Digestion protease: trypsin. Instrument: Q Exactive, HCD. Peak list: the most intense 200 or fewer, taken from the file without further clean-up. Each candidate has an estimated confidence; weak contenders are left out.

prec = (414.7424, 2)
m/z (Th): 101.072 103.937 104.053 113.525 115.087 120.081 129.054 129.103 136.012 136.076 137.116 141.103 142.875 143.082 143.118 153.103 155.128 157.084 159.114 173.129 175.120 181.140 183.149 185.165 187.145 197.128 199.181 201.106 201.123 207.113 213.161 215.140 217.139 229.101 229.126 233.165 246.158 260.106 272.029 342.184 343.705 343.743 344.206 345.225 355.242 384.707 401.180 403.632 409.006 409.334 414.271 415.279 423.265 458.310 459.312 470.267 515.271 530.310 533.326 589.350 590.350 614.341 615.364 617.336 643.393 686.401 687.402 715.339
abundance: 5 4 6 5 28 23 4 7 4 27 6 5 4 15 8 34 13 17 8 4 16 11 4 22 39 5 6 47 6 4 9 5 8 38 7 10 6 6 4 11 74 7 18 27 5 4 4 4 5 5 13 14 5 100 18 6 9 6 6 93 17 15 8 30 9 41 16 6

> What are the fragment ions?
| m/z | ion |
|---|---|
| 175.120 | y1 +R |
| 246.158 | y2 +A |
| 345.225 | y3 +V |
| 458.310 | y4 +L |
| 589.350 | y5 +M |
| 686.401 | y6 +P |
| 343.705 | y6++ |
| 143.082 | b2 +AA |
| 115.087 | a2 |
| 185.165 | internal-LV-CO |
| 201.106 | internal-PM-CO |
| 213.161 | internal-LV |
| 229.101 | internal-PM |
| 342.184 | internal-PML |
| 104.053 | imm M |
| 344.206 | y6++ isotope |
| 459.312 | y4 isotope |
| 590.350 | y5 isotope |
| 687.402 | y6 isotope |

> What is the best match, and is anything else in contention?
AAPMLVAR
Chance of being right: 99%

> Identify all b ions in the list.
b2.

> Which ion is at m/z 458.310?
m/z 458.310 = y4; the last 4 residues (LVAR), charge 1+.

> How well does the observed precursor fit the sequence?
From the calculated m/z, 414.7416, an error of +1.8 ppm follows.